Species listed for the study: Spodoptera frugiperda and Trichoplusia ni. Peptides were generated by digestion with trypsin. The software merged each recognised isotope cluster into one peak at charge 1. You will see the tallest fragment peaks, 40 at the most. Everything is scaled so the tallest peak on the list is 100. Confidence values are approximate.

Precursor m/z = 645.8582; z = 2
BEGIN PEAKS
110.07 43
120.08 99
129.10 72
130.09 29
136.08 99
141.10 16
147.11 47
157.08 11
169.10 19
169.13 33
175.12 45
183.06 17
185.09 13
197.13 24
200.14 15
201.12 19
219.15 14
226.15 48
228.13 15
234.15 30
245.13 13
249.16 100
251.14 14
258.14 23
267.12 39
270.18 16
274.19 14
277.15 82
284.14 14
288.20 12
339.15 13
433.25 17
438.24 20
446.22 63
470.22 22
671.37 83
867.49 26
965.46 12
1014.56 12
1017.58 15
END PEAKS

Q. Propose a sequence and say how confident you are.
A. YLFPVPKPDSK
P(correct): 99%
Competing matches: nothing close

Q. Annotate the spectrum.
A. 249.16 [a2], 136.08 [immonium Y], 120.08 [immonium F], 671.37 [y6], 277.15 [b2], 129.10 [y1-H2O], 446.22 [y4], 226.15 [int. PK], 147.11 [y1], 169.13 [int. PV-CO], 234.15 [y2], 130.09 [y1-NH3], 867.49 [y8], 197.13 [int. PV], 438.24 [int. PKPD], 245.13 [int. FP], 1014.56 [y9]

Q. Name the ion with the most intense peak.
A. That's a2 at m/z 249.16, in other words the first 2 residues (YL), charge 1+, minus CO.